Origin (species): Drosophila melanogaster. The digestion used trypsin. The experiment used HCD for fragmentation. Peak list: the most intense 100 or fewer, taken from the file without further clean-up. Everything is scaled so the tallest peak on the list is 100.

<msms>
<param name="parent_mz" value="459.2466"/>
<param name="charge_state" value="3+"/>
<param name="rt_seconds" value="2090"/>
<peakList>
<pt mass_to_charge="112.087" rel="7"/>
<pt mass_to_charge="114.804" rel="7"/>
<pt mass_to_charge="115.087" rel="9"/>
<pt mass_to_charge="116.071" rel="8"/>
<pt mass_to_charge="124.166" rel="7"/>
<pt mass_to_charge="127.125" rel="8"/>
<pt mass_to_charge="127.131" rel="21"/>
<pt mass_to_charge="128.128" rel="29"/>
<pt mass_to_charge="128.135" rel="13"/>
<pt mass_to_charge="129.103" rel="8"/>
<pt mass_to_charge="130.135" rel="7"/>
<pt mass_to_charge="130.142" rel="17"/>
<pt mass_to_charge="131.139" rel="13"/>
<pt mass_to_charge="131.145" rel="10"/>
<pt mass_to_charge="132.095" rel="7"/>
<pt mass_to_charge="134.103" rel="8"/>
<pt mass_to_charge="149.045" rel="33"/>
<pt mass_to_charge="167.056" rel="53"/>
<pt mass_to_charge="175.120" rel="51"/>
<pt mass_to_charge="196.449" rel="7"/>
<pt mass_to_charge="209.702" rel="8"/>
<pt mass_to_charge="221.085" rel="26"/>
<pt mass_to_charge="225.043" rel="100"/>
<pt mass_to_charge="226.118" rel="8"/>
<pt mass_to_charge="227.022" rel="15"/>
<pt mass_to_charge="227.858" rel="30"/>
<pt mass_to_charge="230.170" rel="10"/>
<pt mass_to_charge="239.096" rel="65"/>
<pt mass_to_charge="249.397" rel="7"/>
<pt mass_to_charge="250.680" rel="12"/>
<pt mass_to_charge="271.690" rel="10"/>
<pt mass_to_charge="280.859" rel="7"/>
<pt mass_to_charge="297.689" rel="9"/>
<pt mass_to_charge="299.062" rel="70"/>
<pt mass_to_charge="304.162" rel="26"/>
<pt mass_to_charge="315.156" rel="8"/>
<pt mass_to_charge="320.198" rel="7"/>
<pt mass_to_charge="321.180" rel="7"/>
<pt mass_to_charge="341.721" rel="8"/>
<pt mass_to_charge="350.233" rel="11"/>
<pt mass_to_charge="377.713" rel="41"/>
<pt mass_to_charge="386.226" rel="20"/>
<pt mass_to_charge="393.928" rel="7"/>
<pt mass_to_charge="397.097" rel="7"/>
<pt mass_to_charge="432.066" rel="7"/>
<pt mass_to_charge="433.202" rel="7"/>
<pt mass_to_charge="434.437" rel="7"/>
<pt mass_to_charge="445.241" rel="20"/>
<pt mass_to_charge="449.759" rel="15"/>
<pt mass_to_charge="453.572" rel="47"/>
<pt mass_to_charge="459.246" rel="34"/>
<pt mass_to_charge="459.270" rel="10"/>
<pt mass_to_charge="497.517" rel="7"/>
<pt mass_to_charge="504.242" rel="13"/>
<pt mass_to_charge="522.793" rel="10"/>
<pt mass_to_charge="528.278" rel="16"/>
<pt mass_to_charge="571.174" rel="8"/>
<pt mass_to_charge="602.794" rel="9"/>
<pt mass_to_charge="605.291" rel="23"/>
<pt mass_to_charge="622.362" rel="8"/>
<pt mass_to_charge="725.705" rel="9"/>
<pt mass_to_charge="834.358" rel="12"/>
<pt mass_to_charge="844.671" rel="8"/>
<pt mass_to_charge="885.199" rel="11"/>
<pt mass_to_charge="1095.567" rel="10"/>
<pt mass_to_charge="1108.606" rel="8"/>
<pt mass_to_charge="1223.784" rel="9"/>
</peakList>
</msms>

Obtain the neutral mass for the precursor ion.
Neutral mass: 1374.718 Da; formula: (m/z − 1.00728) × 3.

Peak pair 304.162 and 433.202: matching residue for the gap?
Observed 129.040, residue mass 129.043, matched to glutamate (E).

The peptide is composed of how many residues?
The peptide has 9 residues.

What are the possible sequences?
{"(tmt)-RRNDTAEER": 0.99}

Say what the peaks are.
175.12  y1 +R
304.16  y2 +E
433.20  y3 +E
504.24  y4 +A
605.29  y5 +T
834.36  y7 +ND
271.69  b2++ +(tmt)-RR
386.23  b4++ +ND
320.20  b3-NH3++
377.71  b4-NH3++
528.28  b7-NH3++
453.57  parent-NH3+++
459.25  parent+++
112.09  immonium R-NH3
230.17  tag ion
127.13  reporter ion
127.13  reporter ion
128.13  reporter ion
128.14  reporter ion
130.14  reporter ion
130.14  reporter ion
131.14  reporter ion
131.15  reporter ion

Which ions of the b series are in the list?
b2 and b4.